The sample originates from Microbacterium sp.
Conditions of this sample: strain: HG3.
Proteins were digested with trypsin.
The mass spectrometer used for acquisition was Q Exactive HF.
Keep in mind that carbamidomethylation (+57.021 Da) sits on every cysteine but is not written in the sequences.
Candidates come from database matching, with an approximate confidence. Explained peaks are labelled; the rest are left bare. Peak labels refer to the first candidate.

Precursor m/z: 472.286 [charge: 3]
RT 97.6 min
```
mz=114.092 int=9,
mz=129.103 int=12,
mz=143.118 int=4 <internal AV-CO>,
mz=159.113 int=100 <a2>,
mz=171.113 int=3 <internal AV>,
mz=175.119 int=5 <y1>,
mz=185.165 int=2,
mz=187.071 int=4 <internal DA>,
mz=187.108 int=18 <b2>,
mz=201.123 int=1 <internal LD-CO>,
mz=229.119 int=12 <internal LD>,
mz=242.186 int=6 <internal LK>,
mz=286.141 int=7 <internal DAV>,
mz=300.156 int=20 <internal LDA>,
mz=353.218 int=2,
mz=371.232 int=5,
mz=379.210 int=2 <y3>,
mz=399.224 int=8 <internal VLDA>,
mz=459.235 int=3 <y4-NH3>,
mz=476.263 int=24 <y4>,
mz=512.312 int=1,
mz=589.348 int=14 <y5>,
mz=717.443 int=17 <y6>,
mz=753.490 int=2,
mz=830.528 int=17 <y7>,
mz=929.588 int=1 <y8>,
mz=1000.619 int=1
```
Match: SVLDAVLKLPGFR (99%)
Chemical formula: C66H111N17O17 | Theoretical neutral mass: 1413.8344 Da | Bonds covered: 8 of 12 | Observed mass: 1413.836 Da | Order not fixed by the main ion series: S1-V2, L3-A5, G11-F12